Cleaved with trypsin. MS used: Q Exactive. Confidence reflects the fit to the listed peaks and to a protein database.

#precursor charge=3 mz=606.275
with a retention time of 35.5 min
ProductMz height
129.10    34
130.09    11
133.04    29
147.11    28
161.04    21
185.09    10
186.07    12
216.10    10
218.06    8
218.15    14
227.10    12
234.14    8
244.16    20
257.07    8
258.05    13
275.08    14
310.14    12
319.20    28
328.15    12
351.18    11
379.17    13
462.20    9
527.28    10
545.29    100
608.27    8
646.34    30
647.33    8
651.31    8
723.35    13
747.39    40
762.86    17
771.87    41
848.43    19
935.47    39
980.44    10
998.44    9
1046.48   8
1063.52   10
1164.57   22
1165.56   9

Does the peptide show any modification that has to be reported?
Modified: yes (carbamidomethylation on C1).

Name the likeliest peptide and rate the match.
C[Carbamidomethyl]NPSGHTQSTTTPETAK
Posterior probability: 99%
Runners-up: none

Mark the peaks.
m/z 129.10: y1-H2O
m/z 130.09: y1-NH3
m/z 133.04: a1
m/z 147.11: y1
m/z 185.09: PS internal
m/z 216.10: QS internal
m/z 218.15: y2
m/z 227.10: PE internal
m/z 257.07: b2-H2O
m/z 258.05: b2-NH3
m/z 275.08: b2
m/z 310.14: TPE-H2O internal
m/z 319.20: y3
m/z 328.15: TPE internal
m/z 379.17: PSGH internal
m/z 527.28: y5-H2O
m/z 545.29: y5
m/z 646.34: y6
m/z 723.35: y14^2
m/z 747.39: y7
m/z 762.86: y15-H2O^2
m/z 771.87: y15^2
m/z 848.43: y8
m/z 935.47: y9
m/z 1063.52: y10
m/z 1164.57: y11